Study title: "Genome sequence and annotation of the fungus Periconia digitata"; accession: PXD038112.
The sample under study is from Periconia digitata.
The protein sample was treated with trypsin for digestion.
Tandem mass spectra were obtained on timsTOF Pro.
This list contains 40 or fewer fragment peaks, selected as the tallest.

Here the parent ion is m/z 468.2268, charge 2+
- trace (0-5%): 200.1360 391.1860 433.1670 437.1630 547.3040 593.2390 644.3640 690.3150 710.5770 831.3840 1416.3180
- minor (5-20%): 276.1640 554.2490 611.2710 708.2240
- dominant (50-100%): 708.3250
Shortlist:
  NIPGYDTR (99%)
Modified residues: none
Monoisotopic mass: 934.4508 Da
Intensity explained: 85%
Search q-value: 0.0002
Taxon: Periconia digitata
Annotation: a2 at 200.1360, y2 at 276.1640, y3 at 391.1860, internal PGYD at 433.1670, internal GYDT at 437.1630, y4 at 554.2490, y5 at 611.2710, y6-H2O at 690.3150, y6 at 708.3250